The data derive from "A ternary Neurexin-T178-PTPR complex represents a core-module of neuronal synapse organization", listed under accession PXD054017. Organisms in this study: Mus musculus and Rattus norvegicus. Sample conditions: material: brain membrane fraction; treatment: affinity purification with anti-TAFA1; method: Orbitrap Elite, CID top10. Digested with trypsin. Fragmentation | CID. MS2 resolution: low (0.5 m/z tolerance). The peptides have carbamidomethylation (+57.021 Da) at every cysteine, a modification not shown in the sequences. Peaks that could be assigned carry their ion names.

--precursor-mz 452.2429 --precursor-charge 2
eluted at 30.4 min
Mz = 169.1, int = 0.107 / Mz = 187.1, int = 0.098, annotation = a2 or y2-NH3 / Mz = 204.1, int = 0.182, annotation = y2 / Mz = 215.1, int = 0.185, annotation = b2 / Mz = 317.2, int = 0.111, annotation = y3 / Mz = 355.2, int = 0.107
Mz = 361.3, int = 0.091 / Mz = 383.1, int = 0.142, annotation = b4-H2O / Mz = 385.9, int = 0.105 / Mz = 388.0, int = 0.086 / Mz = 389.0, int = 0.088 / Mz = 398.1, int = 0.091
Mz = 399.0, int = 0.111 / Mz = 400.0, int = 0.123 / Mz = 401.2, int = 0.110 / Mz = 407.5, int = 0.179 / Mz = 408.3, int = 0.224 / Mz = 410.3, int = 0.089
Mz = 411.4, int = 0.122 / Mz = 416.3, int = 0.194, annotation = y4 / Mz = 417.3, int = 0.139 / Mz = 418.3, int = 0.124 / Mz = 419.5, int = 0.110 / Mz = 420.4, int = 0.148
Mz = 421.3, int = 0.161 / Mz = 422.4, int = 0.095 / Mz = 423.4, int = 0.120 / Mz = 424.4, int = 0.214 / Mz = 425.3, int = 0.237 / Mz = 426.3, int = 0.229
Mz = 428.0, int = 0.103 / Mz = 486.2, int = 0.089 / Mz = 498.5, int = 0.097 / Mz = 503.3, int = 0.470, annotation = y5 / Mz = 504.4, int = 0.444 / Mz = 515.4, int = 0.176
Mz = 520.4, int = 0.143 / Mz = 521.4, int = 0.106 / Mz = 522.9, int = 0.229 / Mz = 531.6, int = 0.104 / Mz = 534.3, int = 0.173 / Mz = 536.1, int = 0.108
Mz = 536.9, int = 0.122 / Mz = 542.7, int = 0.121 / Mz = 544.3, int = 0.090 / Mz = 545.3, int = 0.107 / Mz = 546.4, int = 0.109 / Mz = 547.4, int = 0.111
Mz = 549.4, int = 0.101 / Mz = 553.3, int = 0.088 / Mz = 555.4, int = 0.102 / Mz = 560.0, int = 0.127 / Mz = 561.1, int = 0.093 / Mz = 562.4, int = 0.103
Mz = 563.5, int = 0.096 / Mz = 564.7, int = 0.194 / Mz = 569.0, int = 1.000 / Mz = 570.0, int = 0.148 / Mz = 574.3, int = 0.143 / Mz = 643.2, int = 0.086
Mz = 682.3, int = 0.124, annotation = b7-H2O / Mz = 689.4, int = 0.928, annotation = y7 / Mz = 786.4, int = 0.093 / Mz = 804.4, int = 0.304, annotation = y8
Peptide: VN(+0.98)GESVIGK
Match confidence: firm
Alternatives: none in contention
Modifications: deamidation on N2
Chemical formula: C38H66N10O15
Calculated monoisotopic mass: 902.4709 Da
Share of listed intensity explained: 25%
Backbone bonds with an ion: 6 of 8
Neutral mass: 902.471 Da
Residues the ladder does not order: G3-E4, G8-K9